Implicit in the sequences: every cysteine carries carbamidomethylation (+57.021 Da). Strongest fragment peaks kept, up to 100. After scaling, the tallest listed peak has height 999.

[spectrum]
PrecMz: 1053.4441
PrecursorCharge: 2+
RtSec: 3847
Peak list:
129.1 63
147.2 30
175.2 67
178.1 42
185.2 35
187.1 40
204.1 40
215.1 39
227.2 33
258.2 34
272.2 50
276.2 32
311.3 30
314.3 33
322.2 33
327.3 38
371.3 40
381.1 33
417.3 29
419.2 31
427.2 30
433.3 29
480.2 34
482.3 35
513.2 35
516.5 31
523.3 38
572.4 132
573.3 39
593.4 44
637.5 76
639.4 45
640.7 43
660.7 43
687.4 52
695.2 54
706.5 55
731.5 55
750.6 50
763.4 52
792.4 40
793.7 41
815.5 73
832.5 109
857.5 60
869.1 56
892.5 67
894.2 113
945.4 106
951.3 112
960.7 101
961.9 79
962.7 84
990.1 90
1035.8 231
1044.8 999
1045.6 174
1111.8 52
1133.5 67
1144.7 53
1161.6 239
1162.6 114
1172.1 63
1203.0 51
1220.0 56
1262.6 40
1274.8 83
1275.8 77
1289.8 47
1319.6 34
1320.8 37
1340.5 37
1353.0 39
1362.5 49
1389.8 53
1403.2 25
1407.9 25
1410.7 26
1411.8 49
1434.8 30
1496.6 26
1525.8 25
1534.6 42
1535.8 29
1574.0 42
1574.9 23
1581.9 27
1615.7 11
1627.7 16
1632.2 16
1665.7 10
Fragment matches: precursor-H2O++ at 1044.8 | y9 at 1161.6 | y4 at 572.4 | y9 13C at 1162.6 | y14++ at 894.2 | y15++ at 951.3 | b6 at 832.5 | b7 at 945.4 | y7 at 960.7 | y10 at 1274.8 | y10 13C at 1275.8 | b6-NH3 at 815.5 | y1 at 175.2 | y11++ at 706.5 | y5 at 687.4 | y11 at 1411.8 | b12 at 1534.6 | a1 at 178.1 | y4 13C at 573.3 | b3 at 480.2 | y2 at 322.2 | b12 13C at 1535.8 | y12 at 1525.8
Proposed peptide: (ac)-YNCTNHINSCIDSYFR (prob. 0.85)
Mods: acetylation on the N-terminus
Formula: C89H128N26O30S2
Calculated mass: 2104.8731 Da
Error: +0.3 ppm
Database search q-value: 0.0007
From protein: Acetyl-coenzyme A carboxylase carboxyl transferase subunit beta, chloroplastic (accD, P56765)
Stretches of unproven order: N8-S9, C10-I11, S13-Y14

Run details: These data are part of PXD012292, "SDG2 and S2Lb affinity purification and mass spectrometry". Source species: Arabidopsis thaliana. Experimental condition: material: seedlings; time: 10 days old. Digestion was done with trypsin. Mass spectrometer used: Orbitrap Fusion. The fragment scans are low resolution (about ±0.5 m/z).